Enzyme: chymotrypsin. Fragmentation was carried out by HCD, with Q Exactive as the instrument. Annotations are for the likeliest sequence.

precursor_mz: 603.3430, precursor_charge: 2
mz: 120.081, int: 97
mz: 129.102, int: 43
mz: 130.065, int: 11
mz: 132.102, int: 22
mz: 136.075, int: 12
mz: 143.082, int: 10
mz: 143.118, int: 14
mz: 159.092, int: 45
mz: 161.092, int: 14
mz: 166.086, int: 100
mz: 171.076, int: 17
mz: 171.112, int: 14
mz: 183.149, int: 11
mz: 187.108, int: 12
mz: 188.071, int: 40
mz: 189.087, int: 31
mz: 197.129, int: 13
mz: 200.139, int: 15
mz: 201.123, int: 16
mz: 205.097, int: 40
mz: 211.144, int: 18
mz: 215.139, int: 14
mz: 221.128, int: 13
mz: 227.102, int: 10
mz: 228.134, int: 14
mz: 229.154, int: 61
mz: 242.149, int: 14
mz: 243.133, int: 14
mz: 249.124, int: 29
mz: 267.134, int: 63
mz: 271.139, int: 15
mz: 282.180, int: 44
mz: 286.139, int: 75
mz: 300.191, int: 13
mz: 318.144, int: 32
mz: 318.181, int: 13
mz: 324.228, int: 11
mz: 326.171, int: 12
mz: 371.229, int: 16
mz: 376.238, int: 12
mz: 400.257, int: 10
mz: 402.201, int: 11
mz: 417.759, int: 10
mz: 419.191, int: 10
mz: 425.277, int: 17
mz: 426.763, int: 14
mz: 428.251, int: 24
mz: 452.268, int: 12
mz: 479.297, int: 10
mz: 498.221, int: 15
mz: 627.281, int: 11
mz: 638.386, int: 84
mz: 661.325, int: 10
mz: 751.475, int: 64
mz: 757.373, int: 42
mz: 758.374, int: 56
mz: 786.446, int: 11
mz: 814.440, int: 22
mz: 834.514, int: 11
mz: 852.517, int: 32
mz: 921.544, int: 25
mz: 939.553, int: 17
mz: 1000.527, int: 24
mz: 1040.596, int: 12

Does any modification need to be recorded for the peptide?
No reportable modification.

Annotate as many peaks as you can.
y1 at 166.086, y2 at 267.134, b2 at 200.139, b4 at 428.251, b6 at 638.386, b7 at 751.475, b7^2 at 376.238, b8 at 852.517, b8^2 at 426.763, b9 at 939.553, b10 at 1040.596, y2-H2O at 249.124, b8-H2O at 834.514, b8-H2O^2 at 417.759, b9-H2O at 921.544, a4 at 400.257, internal LPL at 324.228, internal DLP at 326.171, internal PLLT at 425.277, F immonium at 120.081

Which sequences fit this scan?
KADLPLLTSTF
Confidence: 99%

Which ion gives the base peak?
That peak, m/z 166.086, is y1: the last residue (F), charge 1+.

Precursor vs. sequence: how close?
Expected m/z 603.3424; deviation +0.9 ppm.

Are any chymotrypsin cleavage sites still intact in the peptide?
2; cleavage was missed after L6 and L7.

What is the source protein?
Eukaryotic translation initiation factor 2D (EIF2D, P41214), residues 282 to 292.